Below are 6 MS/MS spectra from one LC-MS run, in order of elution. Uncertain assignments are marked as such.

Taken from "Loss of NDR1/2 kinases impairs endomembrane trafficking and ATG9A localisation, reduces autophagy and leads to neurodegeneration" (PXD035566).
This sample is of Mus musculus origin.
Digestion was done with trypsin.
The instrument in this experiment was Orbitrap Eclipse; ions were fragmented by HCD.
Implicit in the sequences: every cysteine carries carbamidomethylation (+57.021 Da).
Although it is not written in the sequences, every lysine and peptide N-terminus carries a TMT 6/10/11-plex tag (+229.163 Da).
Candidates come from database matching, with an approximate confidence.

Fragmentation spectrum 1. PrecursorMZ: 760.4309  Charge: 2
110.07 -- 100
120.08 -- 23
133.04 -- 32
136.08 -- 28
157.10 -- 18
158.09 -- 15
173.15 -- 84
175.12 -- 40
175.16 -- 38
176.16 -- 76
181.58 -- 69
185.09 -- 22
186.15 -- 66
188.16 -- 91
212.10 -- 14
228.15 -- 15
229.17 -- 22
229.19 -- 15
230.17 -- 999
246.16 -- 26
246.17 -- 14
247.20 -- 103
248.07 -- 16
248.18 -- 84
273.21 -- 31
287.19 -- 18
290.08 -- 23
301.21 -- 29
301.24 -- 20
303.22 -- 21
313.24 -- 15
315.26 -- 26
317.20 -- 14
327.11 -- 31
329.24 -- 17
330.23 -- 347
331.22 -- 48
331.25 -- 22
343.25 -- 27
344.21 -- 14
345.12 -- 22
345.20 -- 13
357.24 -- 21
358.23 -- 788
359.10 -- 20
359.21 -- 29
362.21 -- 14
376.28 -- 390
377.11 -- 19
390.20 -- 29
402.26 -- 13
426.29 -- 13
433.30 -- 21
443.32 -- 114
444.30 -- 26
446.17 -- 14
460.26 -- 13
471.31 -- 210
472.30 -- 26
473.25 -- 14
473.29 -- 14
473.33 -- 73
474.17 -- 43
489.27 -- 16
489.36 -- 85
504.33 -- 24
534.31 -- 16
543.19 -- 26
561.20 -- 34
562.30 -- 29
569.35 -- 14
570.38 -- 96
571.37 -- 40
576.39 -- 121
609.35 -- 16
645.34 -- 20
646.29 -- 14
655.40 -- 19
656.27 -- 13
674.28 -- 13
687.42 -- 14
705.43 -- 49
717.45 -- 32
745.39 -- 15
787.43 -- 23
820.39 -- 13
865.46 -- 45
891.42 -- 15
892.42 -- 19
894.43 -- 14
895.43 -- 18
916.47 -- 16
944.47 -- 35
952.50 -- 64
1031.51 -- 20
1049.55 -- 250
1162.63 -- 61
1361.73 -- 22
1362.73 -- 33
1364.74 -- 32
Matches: {"QLPSCESLK": "high, 99%"}
Monoisotopic mass: 1518.8482 Da | Cleavages seen: 8 of 8 | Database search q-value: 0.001 | Measured neutral mass: 1518.847 Da
Fragment annotation: 133.04 [immonium C(cam)], 157.10 [int(PS-CO)], 185.09 [int(PS)], 230.17 [cleaved tag], 248.07 [int(SC)], 290.08 [int(CE)], 327.11 [int(PSC-H2O)], 330.23 [a(1)], 344.21 [y(4)-H2O++], 345.12 [int(PSC)], 358.23 [b(1)], 359.10 [int(SCE-H2O)], 376.28 [y(1)], 377.11 [int(SCE)], 443.32 [a(2)], 471.31 [b(2)], 474.17 [int(PSCE)], 489.36 [y(2)], 561.20 [int(PSCES)], 576.39 [y(3)], 655.40 [b(4)], 674.28 [int(PSCESL)], 687.42 [y(4)-H2O], 705.43 [y(4)], 865.46 [y(5)], 916.47 [a(6)], 944.47 [b(6)], 952.50 [y(6)], 1031.51 [b(7)], 1049.55 [y(7)], 1162.63 [y(8)]

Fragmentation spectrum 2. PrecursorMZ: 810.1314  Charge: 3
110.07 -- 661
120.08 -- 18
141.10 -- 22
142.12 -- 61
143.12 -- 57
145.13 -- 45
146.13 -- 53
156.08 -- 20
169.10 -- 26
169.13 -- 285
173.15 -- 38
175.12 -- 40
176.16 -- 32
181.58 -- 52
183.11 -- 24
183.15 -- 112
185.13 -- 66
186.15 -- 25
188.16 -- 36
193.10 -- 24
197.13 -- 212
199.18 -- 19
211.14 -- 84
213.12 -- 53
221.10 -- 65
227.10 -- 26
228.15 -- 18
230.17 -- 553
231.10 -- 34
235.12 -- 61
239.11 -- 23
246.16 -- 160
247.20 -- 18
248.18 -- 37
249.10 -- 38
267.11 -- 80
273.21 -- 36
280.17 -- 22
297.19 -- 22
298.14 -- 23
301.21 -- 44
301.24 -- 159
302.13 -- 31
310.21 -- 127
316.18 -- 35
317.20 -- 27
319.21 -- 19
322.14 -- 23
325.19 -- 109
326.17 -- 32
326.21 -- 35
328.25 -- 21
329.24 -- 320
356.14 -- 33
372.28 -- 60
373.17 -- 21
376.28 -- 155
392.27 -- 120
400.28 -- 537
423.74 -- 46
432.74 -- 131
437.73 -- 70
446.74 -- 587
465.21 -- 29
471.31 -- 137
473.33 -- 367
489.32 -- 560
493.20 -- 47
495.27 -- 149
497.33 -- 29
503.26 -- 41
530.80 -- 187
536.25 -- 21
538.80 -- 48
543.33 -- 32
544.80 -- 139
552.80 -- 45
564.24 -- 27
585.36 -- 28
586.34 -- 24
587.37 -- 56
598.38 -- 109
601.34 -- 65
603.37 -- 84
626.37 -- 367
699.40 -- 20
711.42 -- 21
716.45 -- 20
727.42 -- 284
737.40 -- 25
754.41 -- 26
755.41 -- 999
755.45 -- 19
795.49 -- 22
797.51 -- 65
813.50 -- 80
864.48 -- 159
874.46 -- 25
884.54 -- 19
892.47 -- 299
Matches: {"VAPEEHPVLLTEAPLNP[+15.9949]K": "medium, 75%", "none of these": "very low, 25%"}
Measured neutral mass: 2427.372 Da
Fragment annotation: 110.07 [immonium H], 141.10 [int(AP-CO)], 169.10 [int(AP)], 169.13 [int(PV-CO)], 183.15 [int(PL-CO)], 197.13 [int(PV)], 211.14 [int(PL)], 227.10 [int(PE)], 230.17 [cleaved tag], 231.10 [int(TE)], 235.12 [int(HP)], 239.11 [int(EH-CO)], 249.10 [int(EH-H2O)], 267.11 [int(EH)], 298.14 [int(APE)], 301.24 [a(1)], 302.13 [int(TEA)], 310.21 [int(PVL)], 325.19 [int(PLN)], 329.24 [b(1)], 356.14 [int(PEE)], 372.28 [a(2)], 376.28 [y(1)], 400.28 [b(2)], 437.73 [b(6)-H2O++], 446.74 [b(6)++], 471.31 [y(2)-H2O], 489.32 [y(2)], 493.20 [int(PEEH)], 495.27 [b(7)++], 497.33 [b(3)], 544.80 [b(8)++], 585.36 [y(3)-H2O], 586.34 [y(3)-NH3], 598.38 [a(4)], 601.34 [b(9)++], 603.37 [y(3)], 626.37 [b(4)], 699.40 [b(11)-H2O++], 716.45 [y(4)], 727.42 [a(5)], 737.40 [b(5)-H2O], 755.41 [b(5)], 813.50 [y(5)], 864.48 [a(6)], 874.46 [b(6)-H2O], 884.54 [y(6)], 892.47 [b(6)]

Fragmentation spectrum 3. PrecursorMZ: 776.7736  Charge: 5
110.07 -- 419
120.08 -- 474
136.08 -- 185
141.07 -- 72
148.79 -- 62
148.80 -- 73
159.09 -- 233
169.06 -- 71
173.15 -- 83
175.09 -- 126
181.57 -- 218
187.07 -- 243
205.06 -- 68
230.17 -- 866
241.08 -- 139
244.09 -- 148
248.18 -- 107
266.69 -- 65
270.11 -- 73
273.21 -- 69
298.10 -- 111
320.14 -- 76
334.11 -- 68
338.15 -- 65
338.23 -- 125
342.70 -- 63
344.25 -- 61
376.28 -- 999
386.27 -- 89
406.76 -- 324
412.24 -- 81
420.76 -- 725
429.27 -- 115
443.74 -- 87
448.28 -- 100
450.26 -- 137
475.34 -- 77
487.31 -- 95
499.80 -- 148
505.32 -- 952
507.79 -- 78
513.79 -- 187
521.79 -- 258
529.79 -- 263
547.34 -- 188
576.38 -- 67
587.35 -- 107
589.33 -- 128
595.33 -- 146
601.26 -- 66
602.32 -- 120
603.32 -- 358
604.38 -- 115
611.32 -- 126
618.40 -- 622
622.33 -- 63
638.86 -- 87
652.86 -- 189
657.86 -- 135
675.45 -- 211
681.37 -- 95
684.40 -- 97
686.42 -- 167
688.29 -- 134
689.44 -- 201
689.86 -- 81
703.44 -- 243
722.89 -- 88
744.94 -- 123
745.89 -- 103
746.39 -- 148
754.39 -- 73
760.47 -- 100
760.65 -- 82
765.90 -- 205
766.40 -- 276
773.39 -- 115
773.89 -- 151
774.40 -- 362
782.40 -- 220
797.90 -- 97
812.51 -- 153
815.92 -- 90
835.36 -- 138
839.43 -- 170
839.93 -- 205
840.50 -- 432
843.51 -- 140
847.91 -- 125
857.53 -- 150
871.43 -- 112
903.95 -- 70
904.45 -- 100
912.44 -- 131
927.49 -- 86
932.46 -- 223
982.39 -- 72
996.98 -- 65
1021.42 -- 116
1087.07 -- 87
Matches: {"RAFVHW[+31.9898]YVGEGMEEGEFSEAREDM[+15.9949]AALEK": "medium, 75%", "RAFVHWYVGEGM[+31.9898]EEGEFSEAREDM[+15.9949]AALEK": "very low, 10%", "none of these": "very low, 15%"}
Positional isomers that this scan does not fully resolve.
Measured neutral mass: 3878.832 Da
Fragment annotation (first sequence): 110.07 [immonium H], 120.08 [immonium F], 136.08 [immonium Y], 159.09 [immonium W], 169.06 [int(GE-H2O)], 187.07 [int(GE)], 230.17 [cleaved tag], 244.09 [int(GEG)], 334.11 [int(DM[+15.9949]A)], 376.28 [y(1)], 386.27 [b(1)], 412.24 [b(5)-NH3++], 420.76 [b(5)++], 487.31 [y(2)-H2O], 505.32 [y(2)], 529.79 [b(6)++], 576.38 [a(3)], 587.35 [b(3)-NH3], 602.32 [b(7)-H2O++], 604.38 [b(3)], 611.32 [b(7)++], 618.40 [y(3)], 657.86 [y(10)-CH4SO++], 675.45 [a(4)], 686.42 [b(4)-NH3], 689.44 [y(4)], 689.86 [y(10)++], 703.44 [b(4)], 754.39 [y(11)++], 760.47 [y(5)], 765.90 [y(12)-CH4SO++], 766.40 [y(12)-CH4SO++ isotope], 773.39 [b(11)-H2O++], 773.89 [b(11)-H2O++ isotope], 782.40 [b(11)++], 797.90 [y(12)++], 812.51 [a(5)], 839.43 [y(13)-CH4SO++], 839.93 [y(13)-CH4SO++ isotope], 840.50 [b(5)], 843.51 [y(6)-CH4SO], 847.91 [b(12)++], 871.43 [y(13)++], 912.44 [b(13)++]

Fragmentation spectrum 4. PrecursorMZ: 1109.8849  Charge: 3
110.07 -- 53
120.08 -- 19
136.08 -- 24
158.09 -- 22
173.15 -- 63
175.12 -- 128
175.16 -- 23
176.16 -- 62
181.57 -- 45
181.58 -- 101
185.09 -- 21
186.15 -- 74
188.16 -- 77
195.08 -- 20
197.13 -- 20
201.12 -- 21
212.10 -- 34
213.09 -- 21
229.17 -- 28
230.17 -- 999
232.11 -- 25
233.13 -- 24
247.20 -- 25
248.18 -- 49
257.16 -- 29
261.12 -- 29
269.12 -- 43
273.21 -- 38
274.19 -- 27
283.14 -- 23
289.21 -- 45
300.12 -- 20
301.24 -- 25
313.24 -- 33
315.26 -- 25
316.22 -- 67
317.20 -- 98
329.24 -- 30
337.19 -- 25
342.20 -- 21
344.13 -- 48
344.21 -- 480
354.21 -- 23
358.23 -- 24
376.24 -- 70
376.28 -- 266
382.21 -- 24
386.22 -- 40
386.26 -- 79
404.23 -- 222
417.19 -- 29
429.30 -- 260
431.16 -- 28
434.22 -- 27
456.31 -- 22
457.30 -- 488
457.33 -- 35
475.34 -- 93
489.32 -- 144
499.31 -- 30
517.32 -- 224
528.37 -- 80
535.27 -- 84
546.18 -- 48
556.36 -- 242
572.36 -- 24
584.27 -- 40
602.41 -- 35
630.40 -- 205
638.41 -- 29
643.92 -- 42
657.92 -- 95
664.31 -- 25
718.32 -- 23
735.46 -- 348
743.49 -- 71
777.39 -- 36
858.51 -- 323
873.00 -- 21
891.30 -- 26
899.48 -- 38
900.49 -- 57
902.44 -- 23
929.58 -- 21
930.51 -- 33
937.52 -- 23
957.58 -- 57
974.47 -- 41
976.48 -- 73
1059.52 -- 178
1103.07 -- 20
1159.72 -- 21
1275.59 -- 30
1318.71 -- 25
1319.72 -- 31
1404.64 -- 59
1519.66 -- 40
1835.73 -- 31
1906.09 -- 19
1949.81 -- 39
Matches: {"SSILLDVKPW[+31.9898]DDETDM[+15.9949]AQLETCVR": "fairly high, 85%", "none of these": "very low, 15%"}
Monoisotopic mass: 3326.6416 Da | Cleavages seen: 18 of 23 | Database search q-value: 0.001 | Measured neutral mass: 3326.633 Da
Fragment annotation: 158.09 [y(1)-NH3], 175.12 [y(1)], 230.17 [cleaved tag], 257.16 [y(2)-NH3], 274.19 [y(2)], 289.21 [a(1)], 317.20 [b(1)], 342.20 [int(LLD)], 376.24 [a(2)], 386.22 [b(2)-H2O], 404.23 [b(2)], 417.19 [y(3)-NH3], 431.16 [int(PW[+31.9898]D)], 434.22 [y(3)], 489.32 [a(3)], 499.31 [b(3)-H2O], 517.32 [b(3)], 535.27 [y(4)], 546.18 [int(PW[+31.9898]DD)], 572.36 [int(DVK)], 602.41 [a(4)], 630.40 [b(4)], 657.92 [b(8)++], 664.31 [y(5)], 743.49 [b(5)], 777.39 [y(6)], 858.51 [b(6)], 873.00 [b(11)++], 929.58 [a(7)], 930.51 [b(12)++], 957.58 [b(7)], 976.48 [y(8)], 1059.52 [y(9)-CH4SO], 1103.07 [b(15)++], 1275.59 [y(11)-CH4SO], 1404.64 [y(12)-CH4SO], 1519.66 [y(13)-CH4SO], 1949.81 [y(16)-CH4SO]

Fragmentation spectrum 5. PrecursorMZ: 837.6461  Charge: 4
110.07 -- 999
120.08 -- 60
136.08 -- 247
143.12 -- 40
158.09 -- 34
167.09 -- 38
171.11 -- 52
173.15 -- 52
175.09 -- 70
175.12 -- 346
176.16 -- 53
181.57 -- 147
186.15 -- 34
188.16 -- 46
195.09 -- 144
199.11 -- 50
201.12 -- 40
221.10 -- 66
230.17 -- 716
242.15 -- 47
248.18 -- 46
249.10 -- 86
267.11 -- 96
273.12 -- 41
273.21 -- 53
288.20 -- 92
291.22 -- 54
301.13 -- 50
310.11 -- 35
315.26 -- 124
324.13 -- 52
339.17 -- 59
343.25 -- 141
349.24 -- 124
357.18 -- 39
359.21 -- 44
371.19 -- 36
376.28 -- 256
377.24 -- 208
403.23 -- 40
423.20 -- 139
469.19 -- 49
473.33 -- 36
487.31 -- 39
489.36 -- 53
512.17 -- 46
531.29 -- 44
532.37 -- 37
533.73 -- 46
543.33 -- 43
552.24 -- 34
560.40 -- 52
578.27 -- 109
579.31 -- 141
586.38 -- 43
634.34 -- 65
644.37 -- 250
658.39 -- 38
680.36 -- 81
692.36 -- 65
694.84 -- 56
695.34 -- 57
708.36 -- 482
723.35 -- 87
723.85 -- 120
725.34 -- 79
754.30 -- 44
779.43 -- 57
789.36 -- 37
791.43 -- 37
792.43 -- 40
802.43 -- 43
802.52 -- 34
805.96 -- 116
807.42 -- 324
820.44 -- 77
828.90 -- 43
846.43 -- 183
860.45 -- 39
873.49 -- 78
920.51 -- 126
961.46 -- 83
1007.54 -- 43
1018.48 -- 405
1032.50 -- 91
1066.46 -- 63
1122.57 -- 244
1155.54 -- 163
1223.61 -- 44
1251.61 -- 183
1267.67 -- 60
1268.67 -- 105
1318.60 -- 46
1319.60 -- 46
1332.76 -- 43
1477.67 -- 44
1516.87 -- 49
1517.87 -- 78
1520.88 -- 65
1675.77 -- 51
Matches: {"FW[+15.9949]EVISDEHGIDPTGTYHGDSDLQLDR": "fairly high, 90%"}
Monoisotopic mass: 3346.5581 Da | Cleavages seen: 20 of 26 | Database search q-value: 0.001 | Measured neutral mass: 3346.555 Da
Fragment annotation: 110.07 [immonium H], 120.08 [immonium F], 136.08 [immonium Y], 143.12 [int(GI-CO)], 158.09 [y(1)-NH3], 167.09 [int(HG-CO)], 171.11 [int(GI)], 175.12 [y(1)], 195.09 [int(HG)], 199.11 [int(PT)], 201.12 [int(IS)], 230.17 [cleaved tag], 242.15 [int(LQ)], 249.10 [int(EH-H2O)], 267.11 [int(EH)], 273.12 [y(2)-NH3], 301.13 [int(YH)], 310.11 [int(HGD)], 324.13 [int(EHG)], 349.24 [a(1)], 357.18 [int(DLQ)], 377.24 [b(1)], 403.23 [y(3)], 423.20 [int(HGID)], 531.29 [y(4)], 578.27 [y(10)++], 579.31 [b(2)], 644.37 [y(5)], 680.36 [a(3)], 694.84 [b(9)++], 695.34 [b(9)++ isotope], 708.36 [b(3)], 723.35 [b(10)++], 723.85 [b(10)++ isotope], 779.43 [a(4)], 789.36 [y(14)++], 807.42 [b(4)], 846.43 [y(7)], 920.51 [b(5)], 961.46 [y(8)], 1007.54 [b(6)], 1018.48 [y(9)], 1122.57 [b(7)], 1155.54 [y(10)], 1223.61 [a(8)], 1251.61 [b(8)], 1318.60 [y(11)], 1319.60 [y(11) isotope], 1477.67 [y(26)-NH3++]

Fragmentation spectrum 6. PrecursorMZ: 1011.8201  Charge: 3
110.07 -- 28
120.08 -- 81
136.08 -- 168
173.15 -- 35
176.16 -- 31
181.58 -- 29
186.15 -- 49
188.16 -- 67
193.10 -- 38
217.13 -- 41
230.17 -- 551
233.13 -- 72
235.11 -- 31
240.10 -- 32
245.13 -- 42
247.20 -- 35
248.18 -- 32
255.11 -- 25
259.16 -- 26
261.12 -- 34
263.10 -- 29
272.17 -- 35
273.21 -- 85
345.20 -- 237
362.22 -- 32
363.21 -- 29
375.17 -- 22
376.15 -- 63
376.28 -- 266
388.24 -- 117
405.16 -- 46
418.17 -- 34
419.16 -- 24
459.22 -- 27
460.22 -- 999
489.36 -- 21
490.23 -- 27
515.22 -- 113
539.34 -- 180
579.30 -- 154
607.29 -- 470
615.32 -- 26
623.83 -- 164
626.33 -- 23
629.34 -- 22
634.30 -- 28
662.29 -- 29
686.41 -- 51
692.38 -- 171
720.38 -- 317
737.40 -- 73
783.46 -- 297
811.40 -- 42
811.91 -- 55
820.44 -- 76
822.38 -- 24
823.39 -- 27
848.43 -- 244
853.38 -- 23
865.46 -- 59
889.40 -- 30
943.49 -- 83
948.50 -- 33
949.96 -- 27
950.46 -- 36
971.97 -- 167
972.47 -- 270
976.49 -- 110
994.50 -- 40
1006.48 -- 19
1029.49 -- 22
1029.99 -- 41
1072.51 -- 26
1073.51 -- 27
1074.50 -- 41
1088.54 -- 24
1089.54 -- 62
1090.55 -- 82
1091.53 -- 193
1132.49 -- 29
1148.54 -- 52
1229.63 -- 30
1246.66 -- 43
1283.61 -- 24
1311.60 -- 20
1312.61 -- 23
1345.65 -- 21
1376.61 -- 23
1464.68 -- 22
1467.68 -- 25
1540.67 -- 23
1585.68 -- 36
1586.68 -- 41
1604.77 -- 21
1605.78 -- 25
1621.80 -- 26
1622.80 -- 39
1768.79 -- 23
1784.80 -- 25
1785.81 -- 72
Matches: {"DDFLQQN[+0.9840]GYTPYDRFCPFYK": "high, 99%"}
Monoisotopic mass: 3032.4420 Da | Cleavages seen: 16 of 19 | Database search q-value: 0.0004 | Measured neutral mass: 3032.438 Da
Fragment annotation: 120.08 [immonium F], 136.08 [immonium Y], 217.13 [int(PF-CO)], 230.17 [cleaved tag], 233.13 [int(PY-CO)], 235.11 [int(DF-CO)], 245.13 [int(PF)], 261.12 [int(PY)], 263.10 [int(DF)], 345.20 [b(1)], 376.15 [int(PYD)], 376.28 [y(1)], 405.16 [int(FCP)], 460.22 [b(2)], 539.34 [y(2)], 579.30 [a(3)], 607.29 [b(3)], 615.32 [y(7)-NH3++], 623.83 [y(7)++], 686.41 [y(3)], 692.38 [a(4)], 720.38 [b(4)], 783.46 [y(4)], 811.40 [y(10)++], 811.91 [y(10)++ isotope], 820.44 [a(5)], 848.43 [b(5)], 943.49 [y(5)], 948.50 [a(6)], 971.97 [y(13)++], 972.47 [y(13)++ isotope], 976.49 [b(6)], 1029.49 [y(14)++], 1029.99 [y(14)++ isotope], 1073.51 [b(7)-H2O], 1091.53 [b(7)], 1148.54 [b(8)], 1229.63 [y(7)-NH3], 1246.66 [y(7)], 1283.61 [a(9)], 1311.60 [b(9)], 1312.61 [b(9) isotope], 1604.77 [y(10)-NH3], 1605.78 [y(10)-NH3 isotope], 1621.80 [y(10)], 1622.80 [y(10) isotope]